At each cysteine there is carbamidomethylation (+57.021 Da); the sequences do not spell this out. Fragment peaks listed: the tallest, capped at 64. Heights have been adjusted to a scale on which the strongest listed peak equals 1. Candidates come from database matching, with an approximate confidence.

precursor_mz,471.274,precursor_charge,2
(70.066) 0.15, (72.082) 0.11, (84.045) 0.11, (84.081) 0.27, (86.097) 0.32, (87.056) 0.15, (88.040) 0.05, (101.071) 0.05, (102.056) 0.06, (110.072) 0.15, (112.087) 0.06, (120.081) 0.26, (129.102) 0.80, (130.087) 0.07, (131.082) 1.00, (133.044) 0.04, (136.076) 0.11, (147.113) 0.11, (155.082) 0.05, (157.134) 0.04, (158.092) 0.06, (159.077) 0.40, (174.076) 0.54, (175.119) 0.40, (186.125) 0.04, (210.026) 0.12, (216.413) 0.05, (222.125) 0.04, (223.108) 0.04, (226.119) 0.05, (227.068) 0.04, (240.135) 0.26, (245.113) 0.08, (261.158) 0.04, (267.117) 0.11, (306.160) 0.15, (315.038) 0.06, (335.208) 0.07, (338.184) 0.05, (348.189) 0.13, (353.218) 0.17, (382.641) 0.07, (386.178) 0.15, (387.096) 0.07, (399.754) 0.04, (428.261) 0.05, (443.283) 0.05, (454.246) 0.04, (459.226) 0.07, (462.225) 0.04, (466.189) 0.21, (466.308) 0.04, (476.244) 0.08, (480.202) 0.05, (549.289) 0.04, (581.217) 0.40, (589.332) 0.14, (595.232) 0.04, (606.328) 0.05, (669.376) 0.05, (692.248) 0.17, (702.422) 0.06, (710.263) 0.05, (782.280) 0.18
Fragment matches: 147.113 y1, 261.158 y2, 348.189 y3, 476.244 y4, 589.332 y5, 702.422 y6, 240.135 b2, 353.218 b3, 466.308 b4, 129.102 y1-H2O, 130.087 y1-NH3, 459.226 y4-NH3, 222.125 b2-H2O, 223.108 b2-NH3, 335.208 b3-H2O, 84.045 a1, 84.081 imm(K-NH3), 86.097 imm(L/I), 87.056 imm(N), 101.071 imm(Q)
Top hit: [Gln->pyro-Glu]-QKILQSNK
Confidence: almost certain, 99%
Mods: cyclisation to pyroglutamate on the N-terminus | Elemental formula: C41H72N12O13 | Bonds covered: 6 of 7 | Neutral mass: 940.533 Da | Order taken from the database: Q1-K2

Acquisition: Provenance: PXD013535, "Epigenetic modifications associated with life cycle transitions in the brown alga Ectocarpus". The sample material stems from Ectocarpus siliculosus. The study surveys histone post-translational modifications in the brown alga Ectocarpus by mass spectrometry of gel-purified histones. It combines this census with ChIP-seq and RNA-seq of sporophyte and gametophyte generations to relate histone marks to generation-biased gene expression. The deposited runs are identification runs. Experimental condition: strain: Ec32; material: histones from isolated nuclei; extract: acid-extracted histones, SDS-PAGE gel band, protease digest. The enzyme used for digestion was trypsin. MS2 spectra: HCD, acquired on Q Exactive HF-X.